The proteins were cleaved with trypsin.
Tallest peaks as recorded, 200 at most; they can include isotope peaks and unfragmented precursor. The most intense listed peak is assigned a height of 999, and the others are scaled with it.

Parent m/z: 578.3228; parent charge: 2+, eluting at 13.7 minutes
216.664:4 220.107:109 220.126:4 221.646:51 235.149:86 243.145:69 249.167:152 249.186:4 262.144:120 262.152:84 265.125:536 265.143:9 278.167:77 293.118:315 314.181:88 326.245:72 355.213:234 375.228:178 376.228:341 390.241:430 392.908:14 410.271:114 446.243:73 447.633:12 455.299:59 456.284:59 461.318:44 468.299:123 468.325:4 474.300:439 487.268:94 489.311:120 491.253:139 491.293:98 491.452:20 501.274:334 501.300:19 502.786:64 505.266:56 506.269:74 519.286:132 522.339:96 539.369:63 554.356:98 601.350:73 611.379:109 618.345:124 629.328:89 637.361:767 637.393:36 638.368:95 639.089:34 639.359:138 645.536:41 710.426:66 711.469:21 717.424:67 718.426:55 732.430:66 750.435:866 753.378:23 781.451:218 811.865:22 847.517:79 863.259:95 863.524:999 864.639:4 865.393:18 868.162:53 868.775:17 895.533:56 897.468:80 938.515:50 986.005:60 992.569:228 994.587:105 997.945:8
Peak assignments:
y2 262.14
a2 265.13
b2 293.12
y3 375.23
internal-IYV 376.23
internal-LIY 390.24
y4-H2O 456.28
y4 474.30
internal-LIYV 489.31
internal-YVLD 491.25
a4 491.29
b4-H2O 501.27
b4 519.29
y5 637.36
y5 iso1 638.37
y6-H2O 732.43
y6 750.44
y7 863.52
y8 992.57
Peptide: YELIYVLDK
Certainty: 0.99
Modifications: none; Calculated monoisotopic mass: 1154.6223 Da; Error: +7.5 ppm; Share of listed intensity explained: 62%; Bonds covered: 7 of 8; Observed mass: 1154.631 Da; Order taken from the database: D8-K9